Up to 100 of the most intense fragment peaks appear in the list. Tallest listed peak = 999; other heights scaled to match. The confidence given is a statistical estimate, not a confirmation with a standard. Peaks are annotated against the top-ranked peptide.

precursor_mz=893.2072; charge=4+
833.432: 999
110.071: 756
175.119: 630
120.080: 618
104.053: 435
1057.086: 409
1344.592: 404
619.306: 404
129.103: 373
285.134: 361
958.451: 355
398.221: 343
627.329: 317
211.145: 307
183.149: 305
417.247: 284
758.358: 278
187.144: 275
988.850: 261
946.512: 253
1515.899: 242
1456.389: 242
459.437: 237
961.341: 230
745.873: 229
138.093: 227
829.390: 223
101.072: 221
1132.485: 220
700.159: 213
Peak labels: 175.12 -> y1 +R, 417.25 -> y3 +LE, 619.31 -> y5 +SD, 833.43 -> y7 +TL, 946.51 -> y8 +I, 1057.09 -> y18²⁺, 285.13 -> b2 +HF, 398.22 -> b3 +I, 627.33 -> b5 +TQ, 758.36 -> b6 +M, 829.39 -> b7 +A, 958.45 -> b8 +E, 1344.59 -> b12, 183.15 -> int(IP-CO), 211.15 -> int(IP), 101.07 -> Imm-Q, 104.05 -> Imm-M, 110.07 -> Imm-H, 120.08 -> Imm-F
Best hit: HFITQMAEDGVDIPLIHQHAEQLITLSDLER
How sure: 90%
Mods: none
Elemental formula: C157H249N43O50S
Error: +0.4 ppm
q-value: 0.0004
From protein: Putative endonuclease MutS2 (mutSB, P94545)
Location: 104-134
Protein's organism: Bacillus subtilis
Residues whose order the peaks leave open: H1-F2, T4-Q5, D9-D12, P14-L23, T25-L26, S27-D28, L29-E30

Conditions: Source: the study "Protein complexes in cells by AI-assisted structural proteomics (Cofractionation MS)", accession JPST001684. The sample was obtained from Bacillus subtilis subsp. subtilis str. 168. Sample conditions: strain: 168. Enzymatic digestion was performed using trypsin. The data come from Q Exactive.